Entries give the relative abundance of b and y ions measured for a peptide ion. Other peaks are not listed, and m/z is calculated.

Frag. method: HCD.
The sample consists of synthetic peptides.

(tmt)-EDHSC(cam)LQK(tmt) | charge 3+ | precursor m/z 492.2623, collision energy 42
306.153 / 52 <b3^2>, 349.669 / 19 <b4^2>, 359.213 / 11 <b1>, 376.276 / 70 <y1>, 429.684 / 10 <b5^2>,
474.240 / 100 <b2>, 504.334 / 55 <y2>, 611.299 / 23 <b3>, 617.418 / 27 <y3>, 698.331 / 9 <b4>,
777.449 / 12 <y4>, 864.481 / 8 <y5>

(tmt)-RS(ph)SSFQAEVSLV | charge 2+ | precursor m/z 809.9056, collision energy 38
231.170 / 8 <y2>, 318.202 / 2 <y3>, 386.271 / 4 <b1>, 501.734 / 50 <b6^2>, 537.253 / 33 <b7^2>,
601.774 / 100 <b8^2>, 651.308 / 23 <b9^2>, 694.824 / 9 <b10^2>, 874.402 / 4 <b5>, 1002.461 / 3 <b6>,
1073.498 / 2 <b7>, 1202.540 / 3 <b8>

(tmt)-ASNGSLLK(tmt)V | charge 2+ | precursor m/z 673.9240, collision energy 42
301.207 / 79 <b1>, 388.239 / 33 <b2>, 475.344 / 77 <y2>, 502.282 / 29 <b3>, 559.304 / 31 <b4>,
588.428 / 49 <y3>, 615.385 / 35 <b8^2>, 646.336 / 100 <b5>, 701.512 / 20 <y4>, 759.420 / 88 <b6>,
788.544 / 11 <y5>, 845.566 / 23 <y6>, 872.504 / 63 <b7>, 959.609 / 13 <y7>, 1046.641 / 25 <y8>

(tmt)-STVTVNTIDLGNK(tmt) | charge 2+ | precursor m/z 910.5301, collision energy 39
317.202 / 50 <b1>, 376.276 / 47 <y1>, 418.250 / 96 <b2>, 490.319 / 32 <y2>, 517.318 / 79 <b3>,
547.340 / 67 <y3>, 618.366 / 98 <b4>, 660.424 / 100 <y4>, 717.434 / 39 <b5>, 775.451 / 41 <y5>,
831.477 / 31 <b6>, 888.535 / 24 <y6>, 932.525 / 18 <b7>, 989.583 / 13 <y7>, 1045.609 / 7 <b8>,
1103.626 / 14 <y8>, 1160.636 / 23 <b9>, 1202.694 / 7 <y9>, 1273.720 / 3 <b10>, 1303.742 / 8 <y10>

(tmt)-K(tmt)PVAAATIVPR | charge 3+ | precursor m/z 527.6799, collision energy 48
175.119 / 85 <y1>, 272.172 / 100 <y2>, 293.190 / 1 <y5^2>, 294.218 / 63 <b1^2>, 342.744 / 21 <b2^2>,
371.240 / 20 <y3>, 392.278 / 44 <b3^2>, 427.797 / 67 <b4^2>, 463.315 / 89 <b5^2>, 484.324 / 11 <y4>,
498.834 / 70 <b6^2>, 549.358 / 22 <b7^2>, 585.372 / 10 <y5>, 587.428 / 23 <b1>, 656.409 / 10 <y6>,
727.446 / 12 <y7>, 783.549 / 2 <b3>, 798.483 / 19 <y8>, 854.586 / 4 <b4>, 897.552 / 7 <y9>,
925.624 / 6 <b5>, 994.604 / 48 <y10>, 1097.708 / 2 <b7>

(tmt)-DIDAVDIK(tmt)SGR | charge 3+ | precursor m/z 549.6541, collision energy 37
175.119 / 74 <y1>, 232.140 / 3 <y2>, 319.172 / 5 <y3>, 345.197 / 21 <b1>, 395.261 / 100 <y5^2>,
452.774 / 4 <y6^2>, 458.281 / 9 <b2>, 502.309 / 4 <y7^2>, 537.827 / 74 <y8^2>, 573.308 / 75 <b3>,
595.341 / 10 <y9^2>, 644.345 / 46 <b4>, 651.883 / 36 <y10^2>, 664.895 / 18 <b8^2>, 676.430 / 5 <y4>,
708.411 / 5 <b9^2>, 736.922 / 24 <b10^2>, 743.414 / 12 <b5>, 789.514 / 6 <y5>, 858.441 / 70 <b6>,
904.541 / 8 <y6>, 971.525 / 7 <b7>, 1003.610 / 3 <y7>, 1074.647 / 4 <y8>, 1189.674 / 3 <y9>

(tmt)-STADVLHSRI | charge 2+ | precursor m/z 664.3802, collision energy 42
288.203 / 9 <y2>, 317.202 / 17 <b1>, 375.235 / 10 <y3>, 418.250 / 7 <b2>, 477.266 / 16 <b7^2>,
489.287 / 6 <b3>, 512.294 / 10 <y4>, 520.782 / 6 <b8^2>, 598.833 / 12 <b9^2>, 604.314 / 100 <b4>,
625.378 / 6 <y5>, 703.382 / 53 <b5>, 724.446 / 40 <y6>, 816.466 / 49 <b6>, 839.473 / 5 <y7>,
910.510 / 4 <y8>, 953.525 / 3 <b7>, 1011.558 / 5 <y9>, 1040.557 / 3 <b8>

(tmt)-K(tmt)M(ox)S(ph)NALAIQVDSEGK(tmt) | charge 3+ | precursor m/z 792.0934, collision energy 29
294.218 / 3 <b1^2>, 367.735 / 2 <b2^2>, 376.276 / 16 <y1>, 433.297 / 50 <y2>, 451.235 / 4 <b3^2>,
496.267 / 5 <y7^2>, 508.256 / 5 <b4^2>, 543.775 / 31 <b5^2>, 552.809 / 4 <y8^2>, 562.340 / 21 <y3>,
587.428 / 3 <b1>, 600.317 / 69 <b6^2>, 635.835 / 88 <b7^2>, 649.372 / 67 <y4>, 692.377 / 63 <b8^2>,
734.464 / 2 <b2>, 756.406 / 71 <b9^2>, 764.399 / 100 <y5>, 805.941 / 25 <b10^2>, 863.467 / 82 <y6>,
971.492 / 7 <b13^2>, 991.526 / 47 <y7>, 1086.542 / 2 <b5>, 1104.610 / 23 <y8>, 1175.647 / 28 <y9>,
1199.626 / 2 <b6>, 1270.663 / 3 <b7>, 1288.731 / 7 <y10>, 1359.768 / 2 <y11>, 1383.747 / 3 <b8>,
1473.811 / 5 <y12>

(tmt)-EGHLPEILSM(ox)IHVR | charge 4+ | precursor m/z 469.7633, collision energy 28
175.119 / 10 <y1>, 206.127 / 5 <y3^2>, 274.187 / 9 <y2>, 277.150 / 56 <b3^2>, 333.692 / 20 <b4^2>,
336.187 / 1 <y5^2>, 359.213 / 3 <b1>, 379.703 / 6 <y6^2>, 404.225 / 73 <y10^3>, 411.246 / 23 <y3>,
416.234 / 9 <b2>, 436.245 / 7 <y7^2>, 441.920 / 4 <y11^3>, 446.740 / 10 <b6^2>, 492.787 / 10 <y8^2>,
503.282 / 9 <b7^2>, 524.330 / 11 <y4>, 553.293 / 100 <b3>, 557.308 / 6 <y9^2>, 559.824 / 3 <b8^2>,
605.834 / 42 <y10^2>, 666.377 / 28 <b4>, 671.366 / 4 <y5>, 758.398 / 18 <y6>, 871.482 / 10 <y7>,
984.566 / 6 <y8>, 1113.609 / 2 <y9>

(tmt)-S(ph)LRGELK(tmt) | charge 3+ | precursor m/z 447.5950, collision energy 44
333.681 / 5 <b3^2>, 362.191 / 2 <b4^2>, 376.276 / 100 <y1>, 397.169 / 18 <b1>, 416.266 / 5 <y5^2>,
472.808 / 12 <y6^2>, 489.360 / 54 <y2>, 618.402 / 8 <y3>, 675.424 / 33 <y4>

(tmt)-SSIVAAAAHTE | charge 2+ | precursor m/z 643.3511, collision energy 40
148.060 / 7 <y1>, 249.108 / 11 <y2>, 317.202 / 10 <b1>, 386.167 / 24 <y3>, 404.234 / 25 <b2>,
457.204 / 4 <y4>, 517.318 / 60 <b3>, 519.301 / 3 <b9^2>, 569.825 / 7 <b10^2>, 616.387 / 73 <b4>,
687.424 / 100 <b5>, 758.461 / 100 <b6>, 829.498 / 95 <b7>, 900.535 / 52 <b8>

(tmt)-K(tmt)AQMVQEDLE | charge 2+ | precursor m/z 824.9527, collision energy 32
148.060 / 3 <y1>, 261.145 / 4 <y2>, 508.820 / 24 <b5^2>, 572.849 / 28 <b6^2>, 587.428 / 5 <b1>,
637.371 / 18 <b7^2>, 658.465 / 3 <b2>, 694.884 / 100 <b8^2>, 751.426 / 10 <b9^2>, 786.524 / 6 <b3>,
917.564 / 7 <b4>, 1016.633 / 6 <b5>, 1144.691 / 2 <b6>, 1273.734 / 1 <b7>, 1388.761 / 2 <b8>

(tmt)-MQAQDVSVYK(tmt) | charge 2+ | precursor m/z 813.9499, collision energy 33
361.211 / 51 <b1>, 376.276 / 51 <y1>, 489.269 / 45 <b2>, 539.339 / 57 <y2>, 560.306 / 29 <b3>,
638.407 / 17 <y3>, 688.365 / 22 <b4>, 725.440 / 46 <y4>, 803.392 / 100 <b5>, 824.508 / 63 <y5>,
902.460 / 31 <b6>, 939.535 / 22 <y6>, 989.492 / 20 <b7>, 1067.593 / 16 <y7>, 1088.561 / 17 <b8>,
1138.631 / 16 <y8>, 1251.624 / 10 <b9>, 1266.689 / 12 <y9>